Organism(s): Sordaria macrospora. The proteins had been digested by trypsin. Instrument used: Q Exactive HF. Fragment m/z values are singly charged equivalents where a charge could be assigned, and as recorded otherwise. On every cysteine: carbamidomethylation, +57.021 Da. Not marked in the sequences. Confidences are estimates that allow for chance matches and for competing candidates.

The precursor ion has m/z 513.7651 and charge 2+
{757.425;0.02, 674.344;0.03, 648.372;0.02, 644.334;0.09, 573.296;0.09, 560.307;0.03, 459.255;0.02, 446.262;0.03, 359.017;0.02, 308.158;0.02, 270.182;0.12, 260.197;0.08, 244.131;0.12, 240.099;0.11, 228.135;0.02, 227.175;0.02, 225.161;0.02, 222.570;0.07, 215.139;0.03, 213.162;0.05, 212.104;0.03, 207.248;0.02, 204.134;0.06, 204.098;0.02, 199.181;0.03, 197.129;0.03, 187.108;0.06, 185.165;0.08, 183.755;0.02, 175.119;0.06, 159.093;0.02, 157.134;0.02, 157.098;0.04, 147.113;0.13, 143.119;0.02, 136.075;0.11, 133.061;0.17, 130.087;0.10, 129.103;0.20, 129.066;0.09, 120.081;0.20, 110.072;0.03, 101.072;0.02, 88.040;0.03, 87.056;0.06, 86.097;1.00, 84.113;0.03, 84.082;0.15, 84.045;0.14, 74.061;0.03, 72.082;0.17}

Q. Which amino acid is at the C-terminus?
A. K, lysine.

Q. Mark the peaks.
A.
y1: 147.113
y2: 260.197
y4: 446.262
y5: 560.307
y6: 674.344
b2: 240.099
y1-18: 129.103
y1-17: 130.087
a1: 84.045
a2: 212.104
K-17 immonium: 84.082
L/I immonium: 86.097
N immonium: 87.056
Q immonium: 101.072

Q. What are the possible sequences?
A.
1. (-17.03)-QQINNGELK 0.99

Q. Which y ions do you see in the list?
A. y1, y2, y4, y5 and y6.

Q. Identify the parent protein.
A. RhoGAP group protein (SMACR_00863, A0A8S9A0X1), residues 784 to 792.

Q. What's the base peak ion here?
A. m/z 86.097 represents L/I immonium, namely the immonium ion of leucine or isoleucine.

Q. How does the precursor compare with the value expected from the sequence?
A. The theoretical value, m/z 513.7644, yields a relative error of +1.4 ppm.